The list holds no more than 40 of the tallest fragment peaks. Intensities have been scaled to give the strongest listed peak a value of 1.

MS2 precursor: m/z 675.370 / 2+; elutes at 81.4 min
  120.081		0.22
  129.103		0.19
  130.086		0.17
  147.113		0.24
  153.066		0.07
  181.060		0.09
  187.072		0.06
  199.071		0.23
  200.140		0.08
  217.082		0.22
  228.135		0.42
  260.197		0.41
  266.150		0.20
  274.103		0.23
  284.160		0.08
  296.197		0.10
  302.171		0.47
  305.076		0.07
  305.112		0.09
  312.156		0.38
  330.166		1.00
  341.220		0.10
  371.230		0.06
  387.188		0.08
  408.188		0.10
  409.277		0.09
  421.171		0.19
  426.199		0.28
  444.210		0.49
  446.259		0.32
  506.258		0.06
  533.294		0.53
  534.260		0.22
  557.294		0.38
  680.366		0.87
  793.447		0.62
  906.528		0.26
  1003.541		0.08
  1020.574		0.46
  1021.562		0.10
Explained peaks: b(3) = 330.17 | y(6) = 680.37 | y(7) = 793.45 | y(5) = 533.29 | b(4) = 444.21 | a(3) = 302.17 | y(9) = 1020.57 | int LN = 228.14 | y(2) = 260.20 | b(3)-H2O = 312.16 | b(5) = 557.29 | y(4) = 446.26 | b(4)-H2O = 426.20 | y(8) = 906.53 | y(1) = 147.11 | int SGE = 274.10 | b(2)-H2O = 199.07 | immonium F = 120.08 | b(2) = 217.08 | y(1)-H2O = 129.10 | int FSGE = 421.17 | y(1)-NH3 = 130.09 | int LNL = 341.22 | y(9)-NH3 = 1003.54 | int SGEI = 387.19 | int LN-CO = 200.14 | y(3)-H2O = 371.23 | int GE = 187.07
Best hit: (fo)-STLNLLFSGEIK (prob. 0.85)
PTMs: formylation on the N-terminus; Molecular formula: C61H100N14O20; Theoretical neutral mass: 1348.7238 Da; Share of listed intensity explained: 88%; Bond coverage: 9 of 11; From protein: Aminopeptidase (SMACR_00380, A0A8S8ZP02); Residues: 850-861; Taxon: Sordaria macrospora; Precursor neutral mass: 1348.725 Da; Order not shown by the fragments: S1-T2, G9-E10

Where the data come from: Organism of origin: Sordaria macrospora. Experimental condition: genotype: wild type; medium: SWG medium. Peptides were produced with trypsin as the protease. Instrument and fragmentation method: Q Exactive HF, HCD.